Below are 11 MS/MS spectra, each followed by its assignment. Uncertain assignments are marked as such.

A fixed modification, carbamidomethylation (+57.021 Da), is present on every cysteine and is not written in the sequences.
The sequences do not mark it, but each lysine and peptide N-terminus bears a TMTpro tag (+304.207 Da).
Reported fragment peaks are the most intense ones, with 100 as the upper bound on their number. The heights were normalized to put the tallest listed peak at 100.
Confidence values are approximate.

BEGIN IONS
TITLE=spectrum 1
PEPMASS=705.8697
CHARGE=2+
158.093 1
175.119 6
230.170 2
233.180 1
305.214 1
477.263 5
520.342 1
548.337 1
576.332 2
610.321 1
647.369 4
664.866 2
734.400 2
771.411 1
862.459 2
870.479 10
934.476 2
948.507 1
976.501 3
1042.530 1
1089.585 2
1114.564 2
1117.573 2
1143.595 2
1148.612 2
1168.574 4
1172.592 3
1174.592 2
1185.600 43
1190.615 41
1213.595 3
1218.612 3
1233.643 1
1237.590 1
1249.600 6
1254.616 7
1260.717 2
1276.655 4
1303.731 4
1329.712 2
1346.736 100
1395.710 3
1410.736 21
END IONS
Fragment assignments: y1 +R = 175.119, y8 = 934.476, b2 +GD = 477.263, b3 +V = 576.332, b4 +A = 647.369, b5 +S = 734.400, b6 +Q = 862.459, b7 +N = 976.501, b8 +L = 1089.585, y1-NH3 = 158.093, y7-CH4SO = 771.411, y8-CH4SO = 870.479, b9-H2O = 1218.612, a3 = 548.337, a7 = 948.507, p = 1410.736, cleaved tag = 305.214
Call: GDVASQNLM(ox)R, probability 90%

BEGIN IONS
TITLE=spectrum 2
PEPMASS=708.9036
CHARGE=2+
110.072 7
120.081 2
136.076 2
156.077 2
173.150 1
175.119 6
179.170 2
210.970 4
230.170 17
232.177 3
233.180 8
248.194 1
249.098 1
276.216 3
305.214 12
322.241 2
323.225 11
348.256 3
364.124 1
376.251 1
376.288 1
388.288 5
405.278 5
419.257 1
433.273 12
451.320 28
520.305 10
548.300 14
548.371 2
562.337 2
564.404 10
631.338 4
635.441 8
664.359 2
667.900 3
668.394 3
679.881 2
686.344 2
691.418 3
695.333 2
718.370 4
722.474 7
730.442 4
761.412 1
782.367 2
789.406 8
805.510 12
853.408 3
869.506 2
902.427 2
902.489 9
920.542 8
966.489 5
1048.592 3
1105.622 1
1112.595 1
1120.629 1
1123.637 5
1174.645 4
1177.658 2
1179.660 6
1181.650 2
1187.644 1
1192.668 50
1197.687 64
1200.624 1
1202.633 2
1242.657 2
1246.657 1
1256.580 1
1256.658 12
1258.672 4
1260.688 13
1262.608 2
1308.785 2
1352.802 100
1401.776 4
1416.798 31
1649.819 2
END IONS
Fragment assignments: y1 +K = 451.320, y2 +L = 564.404, y3 +A = 635.441, y4 +S = 722.474, y5 +M(ox) = 869.506, b1 +Q = 433.273, b2 +D = 548.300, b3 +M(ox) = 695.333, b4 +S = 782.367, b5 +A = 853.408, b6 +L = 966.489, y5-CH4SO = 805.510, y6-CH4SO = 920.542, b3-CH4SO = 631.338, b4-CH4SO = 718.370, b5-CH4SO = 789.406, b6-CH4SO = 902.489, a1 = 405.278, a2 = 520.305, p = 1416.798, cleaved tag = 305.214
Call: QDM(ox)SALK, probability 95%

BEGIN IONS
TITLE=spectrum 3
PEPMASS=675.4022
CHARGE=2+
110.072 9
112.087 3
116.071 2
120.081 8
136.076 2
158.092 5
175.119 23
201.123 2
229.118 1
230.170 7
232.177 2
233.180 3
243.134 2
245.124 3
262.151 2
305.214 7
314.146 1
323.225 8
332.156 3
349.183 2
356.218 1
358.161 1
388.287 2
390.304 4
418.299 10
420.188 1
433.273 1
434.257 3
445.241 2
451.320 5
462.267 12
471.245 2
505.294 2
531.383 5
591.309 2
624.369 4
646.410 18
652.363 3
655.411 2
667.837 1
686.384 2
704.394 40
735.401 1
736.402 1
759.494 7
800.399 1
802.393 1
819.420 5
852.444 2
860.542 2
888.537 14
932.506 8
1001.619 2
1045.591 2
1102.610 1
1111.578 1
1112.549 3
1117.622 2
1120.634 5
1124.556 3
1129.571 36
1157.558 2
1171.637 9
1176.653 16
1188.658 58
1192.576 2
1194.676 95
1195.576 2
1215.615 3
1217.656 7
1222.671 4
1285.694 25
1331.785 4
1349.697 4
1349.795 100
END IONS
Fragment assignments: y1 +R = 175.119, y2 +S = 262.151, y3 +S = 349.183, y4 +L = 462.267, y5 +E = 591.309, y6 +L = 704.394, y7 +D = 819.420, y8 +I = 932.506, b1 +L = 418.299, b2 +I = 531.383, b3 +D = 646.410, b4 +L = 759.494, b5 +E = 888.537, b6 +L = 1001.619, y1-NH3 = 158.092, y2-NH3 = 245.124, y3-NH3 = 332.156, y4-NH3 = 445.241, y6-H2O = 686.384, y7-NH3 = 802.393, a1 = 390.304, a5 = 860.542, p = 1349.795, internal LEL = 356.218, internal DLE = 358.161, internal IDLE = 471.245, imm R-NH3 = 112.087, cleaved tag = 305.214
Call: LIDLELSSR, probability 99%

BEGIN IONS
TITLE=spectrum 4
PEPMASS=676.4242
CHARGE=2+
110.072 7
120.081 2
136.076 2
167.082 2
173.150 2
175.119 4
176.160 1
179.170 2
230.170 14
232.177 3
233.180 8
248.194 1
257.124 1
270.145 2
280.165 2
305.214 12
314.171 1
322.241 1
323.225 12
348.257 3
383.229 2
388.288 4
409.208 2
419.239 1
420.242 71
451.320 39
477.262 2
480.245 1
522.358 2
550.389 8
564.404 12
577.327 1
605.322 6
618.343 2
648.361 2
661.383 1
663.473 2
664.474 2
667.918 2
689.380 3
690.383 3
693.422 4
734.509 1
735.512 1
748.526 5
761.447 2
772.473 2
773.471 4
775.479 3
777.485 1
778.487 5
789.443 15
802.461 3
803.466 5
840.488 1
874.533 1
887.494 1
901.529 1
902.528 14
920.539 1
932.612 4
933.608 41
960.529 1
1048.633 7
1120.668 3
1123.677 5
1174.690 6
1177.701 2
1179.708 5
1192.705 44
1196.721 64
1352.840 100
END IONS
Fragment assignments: y1 +K = 451.320, y2 +V = 550.389, y3 +I = 663.473, y4 +A = 734.509, y6 +PT = 932.612, b1 +D = 420.242, b3 +PT = 618.343, b4 +A = 689.380, b5 +I = 802.461, b6 +V = 901.529, a4 = 661.383, p-NH3²⁺ = 667.918, internal PTA = 270.145, internal PTAI = 383.229, cleaved tag = 305.214
Call: DPTAIVK, probability 85%

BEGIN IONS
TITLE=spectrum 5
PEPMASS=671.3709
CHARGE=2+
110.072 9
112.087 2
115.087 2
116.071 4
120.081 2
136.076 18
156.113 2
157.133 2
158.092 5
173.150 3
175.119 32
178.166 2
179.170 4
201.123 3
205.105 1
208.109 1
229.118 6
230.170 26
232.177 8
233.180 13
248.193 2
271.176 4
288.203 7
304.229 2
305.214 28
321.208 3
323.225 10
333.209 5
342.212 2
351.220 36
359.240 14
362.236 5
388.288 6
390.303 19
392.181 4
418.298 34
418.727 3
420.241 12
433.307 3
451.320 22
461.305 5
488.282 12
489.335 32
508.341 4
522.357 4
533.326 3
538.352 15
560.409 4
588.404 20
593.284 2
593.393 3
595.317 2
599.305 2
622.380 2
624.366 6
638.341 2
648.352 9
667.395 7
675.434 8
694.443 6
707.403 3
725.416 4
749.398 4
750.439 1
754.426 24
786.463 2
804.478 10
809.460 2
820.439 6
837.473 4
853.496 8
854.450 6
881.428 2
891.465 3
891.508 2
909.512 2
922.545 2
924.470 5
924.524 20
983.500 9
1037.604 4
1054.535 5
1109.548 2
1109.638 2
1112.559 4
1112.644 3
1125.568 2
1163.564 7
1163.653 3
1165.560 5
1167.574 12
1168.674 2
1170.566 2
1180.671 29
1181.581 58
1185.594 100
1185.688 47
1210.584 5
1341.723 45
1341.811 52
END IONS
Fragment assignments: y1 +R = 175.119, y2 +L = 288.203, y3 +A = 359.240, y4 +E = 488.282, y7 +YTE = 881.428, b1 +G = 362.236, b2 +V = 461.305, b3 +Y = 624.366, b4 +T = 725.416, b5 +E = 854.450, b6 +E = 983.500, b7 +A = 1054.535, y1-NH3 = 158.092, y2-NH3 = 271.176, y3-NH3 = 342.212, b4-H2O = 707.403, a2 = 433.307, p = 1341.723, imm R-NH3 = 112.087, imm Y = 136.076, cleaved tag = 305.214
Call: GVYTEEALR, probability 90%

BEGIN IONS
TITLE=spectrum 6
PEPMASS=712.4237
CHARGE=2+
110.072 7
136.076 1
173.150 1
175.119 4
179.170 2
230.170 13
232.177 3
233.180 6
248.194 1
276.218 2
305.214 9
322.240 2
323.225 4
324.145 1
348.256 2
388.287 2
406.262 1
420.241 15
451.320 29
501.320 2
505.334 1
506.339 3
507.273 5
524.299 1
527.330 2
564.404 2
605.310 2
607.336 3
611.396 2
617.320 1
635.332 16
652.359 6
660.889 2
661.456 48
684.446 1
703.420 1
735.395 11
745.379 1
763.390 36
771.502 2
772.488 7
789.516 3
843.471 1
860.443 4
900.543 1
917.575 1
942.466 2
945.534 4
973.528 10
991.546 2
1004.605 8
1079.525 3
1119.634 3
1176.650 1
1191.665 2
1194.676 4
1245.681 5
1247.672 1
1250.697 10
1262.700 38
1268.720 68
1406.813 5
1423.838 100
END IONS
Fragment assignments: y1 +K = 451.320, y2 +I = 564.404, y3 +P = 661.456, y4 +Q = 789.516, y5 +Q = 917.575, y6 +S = 1004.605, b1 +D = 420.241, b2 +S = 507.273, b3 +Q = 635.332, b4 +Q = 763.390, b5 +P = 860.443, b6 +I = 973.528, y4-H2O = 771.502, y4-NH3 = 772.488, y5-NH3 = 900.543, b3-H2O = 617.320, b4-H2O = 745.379, a3 = 607.336, a4 = 735.395, a6 = 945.534, p-H2O²⁺ = 703.420, p = 1423.838, cleaved tag = 305.214
Call: DSQQPIK, probability 95%

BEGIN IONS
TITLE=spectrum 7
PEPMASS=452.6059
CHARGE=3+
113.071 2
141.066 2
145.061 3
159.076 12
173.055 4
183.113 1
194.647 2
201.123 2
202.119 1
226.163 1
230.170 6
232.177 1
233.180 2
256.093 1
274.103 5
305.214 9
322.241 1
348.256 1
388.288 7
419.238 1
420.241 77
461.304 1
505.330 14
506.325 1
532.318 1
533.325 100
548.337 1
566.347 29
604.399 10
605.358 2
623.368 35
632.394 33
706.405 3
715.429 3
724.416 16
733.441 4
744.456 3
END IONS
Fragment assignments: y1²⁺ +K = 226.163, y2 +D = 566.347, y3 +G = 623.368, y4 +T = 724.416, b1 +D = 420.241, b2 +L = 533.325, b3 +V = 632.394, b4 +T = 733.441, y2-H2O = 548.337, y3-H2O = 605.358, y4-H2O = 706.405, b4-H2O = 715.429, a2 = 505.330, a3 = 604.399, internal TG-H2O = 141.066, internal GD-CO = 145.061, internal TG = 159.076, internal GD = 173.055, internal VT-H2O = 183.113, internal VT = 201.123, internal TGD-H2O = 256.093, internal TGD = 274.103, cleaved tag = 305.214, a2 M+1 = 506.325
Call: DLVTGDK, probability 95%

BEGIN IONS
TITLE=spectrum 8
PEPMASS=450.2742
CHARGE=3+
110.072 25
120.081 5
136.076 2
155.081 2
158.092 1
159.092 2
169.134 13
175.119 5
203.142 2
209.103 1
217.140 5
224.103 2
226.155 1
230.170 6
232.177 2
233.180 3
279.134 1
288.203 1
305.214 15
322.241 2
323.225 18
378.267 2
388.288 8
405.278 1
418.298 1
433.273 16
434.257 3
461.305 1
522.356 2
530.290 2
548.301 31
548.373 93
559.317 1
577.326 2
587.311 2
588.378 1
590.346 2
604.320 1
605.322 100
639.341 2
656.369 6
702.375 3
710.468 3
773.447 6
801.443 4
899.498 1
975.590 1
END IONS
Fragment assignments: y2 +PK = 548.373, b1 +Q = 433.273, b2 +D = 548.301, b3 +G = 605.322, b4 +P = 702.375, b5 +V = 801.443, b2-H2O = 530.290, b3-H2O = 587.311, a1 = 405.278, a3 = 577.326, a5 = 773.447, internal GP = 155.081, cleaved tag = 305.214
Call: QDGPVPK, probability 90%

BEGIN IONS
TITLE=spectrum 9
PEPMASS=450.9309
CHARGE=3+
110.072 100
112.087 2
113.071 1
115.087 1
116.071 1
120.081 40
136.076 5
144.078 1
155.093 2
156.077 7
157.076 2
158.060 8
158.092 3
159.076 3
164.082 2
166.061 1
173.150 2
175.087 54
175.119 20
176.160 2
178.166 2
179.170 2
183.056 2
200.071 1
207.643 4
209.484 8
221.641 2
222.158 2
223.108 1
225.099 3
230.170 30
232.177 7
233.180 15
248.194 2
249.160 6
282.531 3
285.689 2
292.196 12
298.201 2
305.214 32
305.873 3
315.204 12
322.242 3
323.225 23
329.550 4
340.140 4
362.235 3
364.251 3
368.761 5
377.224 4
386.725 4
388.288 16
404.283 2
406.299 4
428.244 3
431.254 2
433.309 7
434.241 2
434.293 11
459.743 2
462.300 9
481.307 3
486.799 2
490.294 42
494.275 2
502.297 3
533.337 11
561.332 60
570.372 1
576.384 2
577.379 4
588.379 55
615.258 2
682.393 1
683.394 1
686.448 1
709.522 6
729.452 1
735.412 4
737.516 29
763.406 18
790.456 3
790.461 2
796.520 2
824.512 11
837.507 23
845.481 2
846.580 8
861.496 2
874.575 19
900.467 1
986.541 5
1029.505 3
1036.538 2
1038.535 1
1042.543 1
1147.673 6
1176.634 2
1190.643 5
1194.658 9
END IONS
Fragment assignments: none
Call: no peptide assigned

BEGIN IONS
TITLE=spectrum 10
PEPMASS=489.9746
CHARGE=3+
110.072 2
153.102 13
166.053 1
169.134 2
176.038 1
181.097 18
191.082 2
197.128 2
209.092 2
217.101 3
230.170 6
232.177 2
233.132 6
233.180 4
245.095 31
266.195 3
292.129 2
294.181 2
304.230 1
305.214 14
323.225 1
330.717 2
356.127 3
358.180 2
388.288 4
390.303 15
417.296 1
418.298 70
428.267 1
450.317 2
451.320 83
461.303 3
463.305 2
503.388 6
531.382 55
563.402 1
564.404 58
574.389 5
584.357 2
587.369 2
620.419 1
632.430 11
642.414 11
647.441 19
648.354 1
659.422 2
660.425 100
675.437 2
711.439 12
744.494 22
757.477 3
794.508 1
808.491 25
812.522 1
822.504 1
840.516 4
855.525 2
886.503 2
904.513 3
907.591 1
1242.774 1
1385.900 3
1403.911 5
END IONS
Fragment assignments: y1 +K = 451.320, y2 +I = 564.404, y3 +M(ox) = 711.439, y4 +P = 808.491, b1 +L = 418.298, b2 +I = 531.382, b3 +E = 660.425, b4 +P = 757.477, b5 +M(ox) = 904.513, y3-CH4SO = 647.441, y4-CH4SO = 744.494, b3-H2O = 642.414, b5-CH4SO = 840.516, b5-H2O = 886.503, a1 = 390.303, a2 = 503.388, a3 = 632.430, internal PM(ox)-CO = 217.101, internal PM(ox) = 245.095, internal PM(ox)I = 358.180, cleaved tag = 305.214
Call: LIEPM(ox)IK, probability 90%

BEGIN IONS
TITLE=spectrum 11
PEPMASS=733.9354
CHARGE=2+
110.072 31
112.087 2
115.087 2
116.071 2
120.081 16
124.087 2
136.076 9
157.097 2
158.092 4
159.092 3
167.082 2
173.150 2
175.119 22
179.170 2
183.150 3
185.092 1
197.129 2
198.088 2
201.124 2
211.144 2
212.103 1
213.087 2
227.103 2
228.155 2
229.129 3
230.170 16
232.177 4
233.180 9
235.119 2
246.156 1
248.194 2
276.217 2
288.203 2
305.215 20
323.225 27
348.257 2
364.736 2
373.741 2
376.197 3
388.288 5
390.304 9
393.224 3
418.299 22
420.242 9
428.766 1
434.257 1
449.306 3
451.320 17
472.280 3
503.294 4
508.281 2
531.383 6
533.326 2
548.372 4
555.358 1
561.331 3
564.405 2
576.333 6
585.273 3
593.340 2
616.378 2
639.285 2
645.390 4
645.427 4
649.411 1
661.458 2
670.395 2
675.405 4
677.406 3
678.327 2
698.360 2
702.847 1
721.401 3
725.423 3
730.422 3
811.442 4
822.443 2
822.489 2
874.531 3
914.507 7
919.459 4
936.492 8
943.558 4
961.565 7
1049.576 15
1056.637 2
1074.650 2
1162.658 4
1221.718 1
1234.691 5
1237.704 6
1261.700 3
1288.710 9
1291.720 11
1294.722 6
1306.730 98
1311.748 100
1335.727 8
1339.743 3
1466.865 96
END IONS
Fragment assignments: y1 +R = 175.119, y2 +A = 246.156, y3 +F = 393.224, y5 +SI = 593.340, y6 +Q = 721.401, y7 +T = 822.443, y8 +N = 936.492, y9 +I = 1049.576, b1 +L = 418.299, b2 +I = 531.383, b3 +N = 645.427, b5 +TQ = 874.531, b6 +S = 961.565, b7 +I = 1074.650, b8 +F = 1221.718, y1-NH3 = 158.092, y2-NH3 = 229.129, y3-NH3 = 376.197, y8-NH3 = 919.459, b6-H2O = 943.558, b7-H2O = 1056.637, a1 = 390.304, p-NH3²⁺ = 725.423, p = 1466.865, imm R-NH3 = 112.087, imm F = 120.081, cleaved tag = 305.215
Call: LINTQSIFAR, probability 98%

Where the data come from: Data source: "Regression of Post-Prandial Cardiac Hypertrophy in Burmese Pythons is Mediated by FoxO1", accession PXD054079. Sampled organism(s): Python bivittatus. The digesting enzyme was trypsin. The measurements were made on Q Exactive HF-X. These are deconvoluted peaks, so an ion of higher charge, the precursor included, can appear at its 1+ m/z.